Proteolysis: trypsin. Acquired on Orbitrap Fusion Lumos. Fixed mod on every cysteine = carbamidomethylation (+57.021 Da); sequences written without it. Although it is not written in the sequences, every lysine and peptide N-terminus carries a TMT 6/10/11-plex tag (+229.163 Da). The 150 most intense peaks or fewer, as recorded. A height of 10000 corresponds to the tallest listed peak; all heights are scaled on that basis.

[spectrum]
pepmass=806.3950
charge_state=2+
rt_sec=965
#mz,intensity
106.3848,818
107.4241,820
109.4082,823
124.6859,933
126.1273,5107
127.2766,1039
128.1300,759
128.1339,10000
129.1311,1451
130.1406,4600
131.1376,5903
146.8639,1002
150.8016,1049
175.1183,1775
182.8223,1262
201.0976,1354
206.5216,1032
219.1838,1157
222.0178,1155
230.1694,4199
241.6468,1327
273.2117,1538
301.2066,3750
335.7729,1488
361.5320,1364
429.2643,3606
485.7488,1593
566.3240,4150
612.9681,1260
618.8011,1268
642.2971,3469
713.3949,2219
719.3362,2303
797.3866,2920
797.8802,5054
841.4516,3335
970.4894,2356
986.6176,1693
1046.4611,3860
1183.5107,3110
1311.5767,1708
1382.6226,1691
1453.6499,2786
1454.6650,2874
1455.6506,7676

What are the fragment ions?
y1 (175.1183) | y5 (642.2971) | y8 (1046.4611) | y9 (1183.5107) | y10 (1311.5767) | b1 (301.2066) | b2 (429.2643) | b3 (566.3240) | b4 (713.3949) | b5 (841.4516) | b6 (970.4894) | b6 2+ (485.7488) | b8 2+ (618.8011) | b10 2+ (719.3362) | a1 (273.2117) | precursor-H2O 2+ (797.3866) | precursor-NH3 2+ (797.8802) | intact tag (230.1694) | reporter (126.1273) | reporter (128.1300) | reporter (128.1339) | reporter (129.1311) | reporter (130.1406) | reporter (131.1376)

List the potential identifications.
AQHFQEHENSR
Posterior probability: 0.99